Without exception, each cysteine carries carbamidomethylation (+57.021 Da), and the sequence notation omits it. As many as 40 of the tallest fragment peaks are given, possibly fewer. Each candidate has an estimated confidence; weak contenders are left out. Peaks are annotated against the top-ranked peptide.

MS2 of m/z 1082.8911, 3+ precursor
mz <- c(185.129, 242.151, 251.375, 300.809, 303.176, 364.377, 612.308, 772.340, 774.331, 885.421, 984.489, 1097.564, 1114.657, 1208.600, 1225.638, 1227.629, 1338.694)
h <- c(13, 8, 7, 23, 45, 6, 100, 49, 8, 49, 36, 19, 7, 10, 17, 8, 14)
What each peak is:
mz,ion
303.176,y2 +QR
612.308,y5 +PPD
772.340,y6 +C
885.421,y7 +I
984.489,y8 +V
1097.564,y9 +L
1225.638,y10 +Q
1338.694,y11 +I
185.129,b2 +AL
1208.600,y10-NH3
242.151,IQ internal
Sequences that fit:
* ALIDMYSEGILDLTEMIIQLVICPPDQR: 90%
Modifications: only the fixed ones
Molecular formula: C143H236N34O45S3
Matched intensity: 86%
Cleavages seen: 9 of 27
Observed mass: 3245.651 Da

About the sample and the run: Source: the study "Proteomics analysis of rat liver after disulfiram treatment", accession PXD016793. The biological material was derived from Rattus norvegicus. Conditions of this sample: strain: Sprague-Dawley; material: liver; treatment: disulfiram; dose: 100 mg/kg body weight; medium: standard diet; time: 12 weeks. Cleavage enzyme: trypsin. MS/MS on Q Exactive, fragmentation by HCD.